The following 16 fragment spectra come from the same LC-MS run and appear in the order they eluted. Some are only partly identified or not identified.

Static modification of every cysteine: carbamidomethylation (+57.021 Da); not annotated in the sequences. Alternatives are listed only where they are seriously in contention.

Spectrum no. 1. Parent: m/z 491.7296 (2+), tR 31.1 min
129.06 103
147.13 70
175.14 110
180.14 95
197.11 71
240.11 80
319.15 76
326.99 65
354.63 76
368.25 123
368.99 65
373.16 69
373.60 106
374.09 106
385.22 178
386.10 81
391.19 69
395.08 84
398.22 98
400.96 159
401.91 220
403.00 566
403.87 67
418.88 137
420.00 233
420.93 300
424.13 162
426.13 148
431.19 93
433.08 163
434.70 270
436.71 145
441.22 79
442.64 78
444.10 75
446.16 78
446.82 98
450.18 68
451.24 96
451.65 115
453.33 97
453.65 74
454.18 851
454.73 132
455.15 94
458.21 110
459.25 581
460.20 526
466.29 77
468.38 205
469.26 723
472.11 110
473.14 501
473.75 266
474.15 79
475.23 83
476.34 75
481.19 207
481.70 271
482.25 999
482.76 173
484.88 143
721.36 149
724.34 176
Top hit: none found

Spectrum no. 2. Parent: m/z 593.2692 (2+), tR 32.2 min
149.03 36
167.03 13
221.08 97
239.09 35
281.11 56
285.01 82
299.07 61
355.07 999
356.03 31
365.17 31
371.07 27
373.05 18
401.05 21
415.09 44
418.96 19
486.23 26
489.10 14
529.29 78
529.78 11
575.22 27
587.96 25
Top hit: not identified

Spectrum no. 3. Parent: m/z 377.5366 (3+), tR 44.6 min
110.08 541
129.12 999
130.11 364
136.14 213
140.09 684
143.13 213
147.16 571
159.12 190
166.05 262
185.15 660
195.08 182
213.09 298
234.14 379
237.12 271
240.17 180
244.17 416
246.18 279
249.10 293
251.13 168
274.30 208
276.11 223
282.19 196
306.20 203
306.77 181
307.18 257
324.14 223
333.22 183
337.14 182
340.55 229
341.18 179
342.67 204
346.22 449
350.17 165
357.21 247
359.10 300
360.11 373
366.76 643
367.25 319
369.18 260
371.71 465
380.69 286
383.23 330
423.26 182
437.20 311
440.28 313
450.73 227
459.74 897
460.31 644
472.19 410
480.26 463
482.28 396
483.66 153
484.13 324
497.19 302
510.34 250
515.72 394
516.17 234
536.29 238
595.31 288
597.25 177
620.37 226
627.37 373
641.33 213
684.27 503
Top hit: ASSSGPFPRPK (80%)
Peak labels: 147.16 (y1+) | 244.17 (y2+) | 497.19 (y4+) | 159.12 (b2+) | 246.18 (b3+) | 333.22 (b4+) | 129.12 (y1-H2O+)

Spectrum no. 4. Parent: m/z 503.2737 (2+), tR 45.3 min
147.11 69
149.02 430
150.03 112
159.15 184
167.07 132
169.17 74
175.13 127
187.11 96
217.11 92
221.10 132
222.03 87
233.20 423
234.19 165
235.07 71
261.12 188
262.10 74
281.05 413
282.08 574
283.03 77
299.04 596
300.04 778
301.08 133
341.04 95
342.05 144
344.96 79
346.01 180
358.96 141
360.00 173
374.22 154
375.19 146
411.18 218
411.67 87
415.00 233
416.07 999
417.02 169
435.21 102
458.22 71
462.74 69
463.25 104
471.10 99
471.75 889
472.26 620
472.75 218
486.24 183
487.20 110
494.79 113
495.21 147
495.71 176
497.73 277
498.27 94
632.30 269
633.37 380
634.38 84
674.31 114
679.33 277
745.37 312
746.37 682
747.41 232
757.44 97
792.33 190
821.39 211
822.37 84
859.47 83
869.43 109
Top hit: no peptide assigned

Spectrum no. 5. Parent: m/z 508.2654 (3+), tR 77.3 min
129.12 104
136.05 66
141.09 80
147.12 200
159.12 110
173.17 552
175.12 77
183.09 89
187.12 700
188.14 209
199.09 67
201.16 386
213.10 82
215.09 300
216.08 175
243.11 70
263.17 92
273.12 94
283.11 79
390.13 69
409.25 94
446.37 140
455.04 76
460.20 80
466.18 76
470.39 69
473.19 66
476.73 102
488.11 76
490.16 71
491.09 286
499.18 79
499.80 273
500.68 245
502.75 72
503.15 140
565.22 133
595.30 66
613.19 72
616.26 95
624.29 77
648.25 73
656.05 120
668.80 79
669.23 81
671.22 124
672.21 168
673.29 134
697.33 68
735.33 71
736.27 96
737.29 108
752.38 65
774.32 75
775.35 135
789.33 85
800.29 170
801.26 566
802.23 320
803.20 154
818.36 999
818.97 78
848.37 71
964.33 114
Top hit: unassigned

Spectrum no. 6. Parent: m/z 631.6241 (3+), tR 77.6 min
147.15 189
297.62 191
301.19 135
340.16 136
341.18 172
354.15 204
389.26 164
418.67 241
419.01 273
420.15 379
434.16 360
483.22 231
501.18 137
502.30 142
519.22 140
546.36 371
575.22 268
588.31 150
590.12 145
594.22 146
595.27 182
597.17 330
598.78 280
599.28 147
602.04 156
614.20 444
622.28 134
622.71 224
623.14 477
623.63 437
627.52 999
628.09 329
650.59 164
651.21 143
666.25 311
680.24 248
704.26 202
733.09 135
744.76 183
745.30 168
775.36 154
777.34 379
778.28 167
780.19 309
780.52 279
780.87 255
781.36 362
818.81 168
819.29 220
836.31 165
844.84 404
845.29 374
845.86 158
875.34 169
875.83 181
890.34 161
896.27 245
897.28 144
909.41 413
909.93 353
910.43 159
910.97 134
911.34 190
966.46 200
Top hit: AEGTKAWGCLCPLRGGC (30%)
Peak labels: 819.29 (y7+) | 575.22 (y10++) | 704.26 (y12++) | 911.34 (y16++) | 666.25 (b12++) | 341.18 (b4-H2O+) | 546.36 (y14+++ or y9++)

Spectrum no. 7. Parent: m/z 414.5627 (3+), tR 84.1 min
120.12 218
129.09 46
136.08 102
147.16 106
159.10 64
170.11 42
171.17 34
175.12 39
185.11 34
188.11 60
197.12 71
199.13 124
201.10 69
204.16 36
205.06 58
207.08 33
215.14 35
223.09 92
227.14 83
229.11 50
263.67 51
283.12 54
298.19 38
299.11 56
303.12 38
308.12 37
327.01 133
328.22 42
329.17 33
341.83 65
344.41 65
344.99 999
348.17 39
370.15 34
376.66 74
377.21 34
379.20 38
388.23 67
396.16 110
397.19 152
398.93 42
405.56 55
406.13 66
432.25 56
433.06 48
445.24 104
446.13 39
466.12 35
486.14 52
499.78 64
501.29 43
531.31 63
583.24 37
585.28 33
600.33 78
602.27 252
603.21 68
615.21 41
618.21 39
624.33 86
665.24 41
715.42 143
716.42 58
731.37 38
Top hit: no confident match

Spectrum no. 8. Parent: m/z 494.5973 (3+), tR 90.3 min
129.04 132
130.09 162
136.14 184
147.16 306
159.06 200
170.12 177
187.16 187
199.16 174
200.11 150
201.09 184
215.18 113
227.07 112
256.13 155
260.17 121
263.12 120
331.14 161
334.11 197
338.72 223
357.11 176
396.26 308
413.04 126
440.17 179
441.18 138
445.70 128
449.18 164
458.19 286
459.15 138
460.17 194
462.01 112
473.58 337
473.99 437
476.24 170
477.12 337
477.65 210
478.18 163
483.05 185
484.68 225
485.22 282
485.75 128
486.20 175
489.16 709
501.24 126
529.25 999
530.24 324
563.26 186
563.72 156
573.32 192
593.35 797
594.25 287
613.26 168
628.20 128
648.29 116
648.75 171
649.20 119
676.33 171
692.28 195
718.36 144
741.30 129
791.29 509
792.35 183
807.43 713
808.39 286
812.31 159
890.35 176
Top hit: WELIQAQELHSK (75%)
Peak labels: 147.16 (y1+) | 613.26 (y5+) | 812.31 (y7+) | 648.75 (y11++) | 130.09 (y1-NH3+) | 741.30 (y6+ or b6+)

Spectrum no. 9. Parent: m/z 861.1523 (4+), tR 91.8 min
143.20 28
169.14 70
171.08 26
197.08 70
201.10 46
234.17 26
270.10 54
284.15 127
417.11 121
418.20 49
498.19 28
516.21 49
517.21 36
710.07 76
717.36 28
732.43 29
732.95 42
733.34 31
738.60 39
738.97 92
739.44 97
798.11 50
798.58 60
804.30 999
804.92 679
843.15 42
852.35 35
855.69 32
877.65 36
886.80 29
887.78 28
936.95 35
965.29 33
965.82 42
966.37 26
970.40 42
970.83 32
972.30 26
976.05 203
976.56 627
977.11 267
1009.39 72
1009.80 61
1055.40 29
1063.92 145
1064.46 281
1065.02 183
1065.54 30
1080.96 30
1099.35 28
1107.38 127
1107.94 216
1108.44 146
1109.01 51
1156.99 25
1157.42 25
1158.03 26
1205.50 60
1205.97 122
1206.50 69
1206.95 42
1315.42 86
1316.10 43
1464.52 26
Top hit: DTAEVPSLPEQRPEDGNAASSGEGEVNDIKDSK (90%)
Molecular formula: C140H225N41O60
Share of listed intensity explained: 32%
Peak labels: 234.17 (y2+) | 1464.52 (y14+) | 732.95 (y14++) | 804.30 (y16++) | 1315.42 (y25++) | 976.56 (y28+++) | 417.11 (b4+) | 516.21 (b5+) | 270.10 (b3-H2O+) | 498.19 (b5-H2O+)

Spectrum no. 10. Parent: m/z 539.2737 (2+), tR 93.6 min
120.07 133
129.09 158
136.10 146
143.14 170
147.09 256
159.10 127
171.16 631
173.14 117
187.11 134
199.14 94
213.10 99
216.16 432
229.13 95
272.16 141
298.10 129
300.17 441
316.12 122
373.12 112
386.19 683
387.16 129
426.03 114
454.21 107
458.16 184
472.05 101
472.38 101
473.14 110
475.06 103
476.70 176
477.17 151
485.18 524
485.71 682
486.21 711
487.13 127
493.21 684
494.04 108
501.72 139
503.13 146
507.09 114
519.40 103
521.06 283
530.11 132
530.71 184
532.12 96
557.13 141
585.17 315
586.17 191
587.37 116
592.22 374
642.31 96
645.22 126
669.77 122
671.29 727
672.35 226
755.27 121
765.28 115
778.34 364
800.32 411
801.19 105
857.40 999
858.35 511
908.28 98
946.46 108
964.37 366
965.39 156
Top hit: LGVESWCVK (40%); IGSNNVNTMK (10%)
Peak labels, taking the likeliest candidate: 147.09 (y1+) | 592.22 (y4+) | 454.21 (y7++) | 964.37 (y8+) | 171.16 (b2+) | 486.21 (b5+) | 129.09 (y1-H2O+) | 229.13 (y2-NH3+) | 946.46 (y8-H2O+) | 143.14 (a2+) | 530.11 (precursor-H2O++) | 159.10 (W immonium) | 487.13 (b5+ 13C) | 965.39 (y8+ 13C)

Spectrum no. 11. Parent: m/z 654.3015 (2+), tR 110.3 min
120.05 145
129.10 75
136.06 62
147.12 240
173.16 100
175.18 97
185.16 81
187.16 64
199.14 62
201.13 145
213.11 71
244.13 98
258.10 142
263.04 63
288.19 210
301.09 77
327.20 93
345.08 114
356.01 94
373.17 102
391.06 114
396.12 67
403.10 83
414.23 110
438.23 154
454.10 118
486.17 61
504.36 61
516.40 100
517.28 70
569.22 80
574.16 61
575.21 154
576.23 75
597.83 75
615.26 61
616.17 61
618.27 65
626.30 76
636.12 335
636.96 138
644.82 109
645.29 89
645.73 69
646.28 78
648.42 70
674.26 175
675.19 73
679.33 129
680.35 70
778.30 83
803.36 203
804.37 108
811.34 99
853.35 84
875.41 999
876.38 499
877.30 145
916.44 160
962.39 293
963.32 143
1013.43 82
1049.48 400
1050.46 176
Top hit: no peptide assigned

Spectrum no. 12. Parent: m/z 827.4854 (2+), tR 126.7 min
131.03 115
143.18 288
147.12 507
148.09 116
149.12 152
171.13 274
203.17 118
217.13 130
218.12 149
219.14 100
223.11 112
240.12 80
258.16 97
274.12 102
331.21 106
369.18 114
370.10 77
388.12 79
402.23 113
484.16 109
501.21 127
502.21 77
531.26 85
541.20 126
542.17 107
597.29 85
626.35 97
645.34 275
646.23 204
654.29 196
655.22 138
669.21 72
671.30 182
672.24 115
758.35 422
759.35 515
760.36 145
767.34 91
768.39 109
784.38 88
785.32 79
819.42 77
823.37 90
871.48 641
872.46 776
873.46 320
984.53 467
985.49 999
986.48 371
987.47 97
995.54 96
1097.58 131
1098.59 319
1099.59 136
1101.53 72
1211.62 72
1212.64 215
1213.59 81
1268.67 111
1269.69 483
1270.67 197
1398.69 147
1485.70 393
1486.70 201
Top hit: not identified

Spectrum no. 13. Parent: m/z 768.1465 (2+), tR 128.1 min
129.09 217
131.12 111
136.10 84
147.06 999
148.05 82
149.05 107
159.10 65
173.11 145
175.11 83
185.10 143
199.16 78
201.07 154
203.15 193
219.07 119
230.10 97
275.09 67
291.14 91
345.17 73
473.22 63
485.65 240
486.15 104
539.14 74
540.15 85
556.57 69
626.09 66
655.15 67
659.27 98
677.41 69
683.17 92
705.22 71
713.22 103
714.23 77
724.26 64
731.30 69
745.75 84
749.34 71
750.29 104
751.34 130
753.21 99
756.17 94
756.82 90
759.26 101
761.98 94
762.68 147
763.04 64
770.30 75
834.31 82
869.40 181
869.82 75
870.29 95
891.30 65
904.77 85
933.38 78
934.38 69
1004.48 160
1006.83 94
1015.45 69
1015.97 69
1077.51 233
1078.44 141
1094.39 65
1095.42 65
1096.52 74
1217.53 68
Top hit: none found

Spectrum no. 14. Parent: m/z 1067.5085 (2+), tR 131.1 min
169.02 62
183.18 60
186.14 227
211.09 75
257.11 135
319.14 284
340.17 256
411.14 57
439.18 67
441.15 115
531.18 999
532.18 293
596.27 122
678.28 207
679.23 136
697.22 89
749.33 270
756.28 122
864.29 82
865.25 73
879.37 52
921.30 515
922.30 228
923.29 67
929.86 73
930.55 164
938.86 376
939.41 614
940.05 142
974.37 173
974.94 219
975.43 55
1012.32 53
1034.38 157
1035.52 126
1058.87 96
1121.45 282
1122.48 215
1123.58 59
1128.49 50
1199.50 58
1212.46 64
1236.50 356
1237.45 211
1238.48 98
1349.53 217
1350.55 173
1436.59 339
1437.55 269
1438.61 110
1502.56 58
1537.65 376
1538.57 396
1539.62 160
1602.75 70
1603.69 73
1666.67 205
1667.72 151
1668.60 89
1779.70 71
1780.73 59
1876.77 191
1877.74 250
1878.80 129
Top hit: unidentified

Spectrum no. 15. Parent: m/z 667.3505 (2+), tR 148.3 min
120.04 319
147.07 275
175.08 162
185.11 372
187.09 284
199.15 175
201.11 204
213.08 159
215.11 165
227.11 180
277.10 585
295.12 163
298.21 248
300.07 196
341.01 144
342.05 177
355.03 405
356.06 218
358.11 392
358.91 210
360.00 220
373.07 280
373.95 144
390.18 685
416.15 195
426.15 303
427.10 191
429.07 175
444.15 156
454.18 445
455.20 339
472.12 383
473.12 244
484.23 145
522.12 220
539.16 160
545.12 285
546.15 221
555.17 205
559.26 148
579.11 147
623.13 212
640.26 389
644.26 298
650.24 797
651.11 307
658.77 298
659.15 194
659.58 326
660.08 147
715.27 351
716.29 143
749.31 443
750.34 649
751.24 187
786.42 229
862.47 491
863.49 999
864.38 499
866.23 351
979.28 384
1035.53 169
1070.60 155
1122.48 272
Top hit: none found

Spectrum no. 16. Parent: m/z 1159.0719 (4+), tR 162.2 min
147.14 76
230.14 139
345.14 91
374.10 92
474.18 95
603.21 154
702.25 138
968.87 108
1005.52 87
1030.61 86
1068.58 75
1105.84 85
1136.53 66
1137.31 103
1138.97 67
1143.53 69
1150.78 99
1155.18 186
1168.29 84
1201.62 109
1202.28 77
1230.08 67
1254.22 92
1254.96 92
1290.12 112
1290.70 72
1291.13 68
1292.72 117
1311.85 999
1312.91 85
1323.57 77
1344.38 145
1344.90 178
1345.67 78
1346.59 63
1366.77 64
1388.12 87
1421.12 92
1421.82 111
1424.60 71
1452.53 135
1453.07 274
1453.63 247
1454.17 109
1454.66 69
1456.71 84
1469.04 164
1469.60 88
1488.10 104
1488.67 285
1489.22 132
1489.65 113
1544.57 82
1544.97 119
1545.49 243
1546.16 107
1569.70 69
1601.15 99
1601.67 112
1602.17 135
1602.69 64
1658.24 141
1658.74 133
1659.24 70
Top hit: no peptide assigned

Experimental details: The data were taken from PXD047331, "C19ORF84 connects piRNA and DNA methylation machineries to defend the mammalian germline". Sample origin: Mus musculus. The protein sample was treated with trypsin for digestion. Spectra were acquired by HCD fragmentation; the instrument was Orbitrap Fusion Lumos. MS2 resolution: low (0.5 m/z tolerance).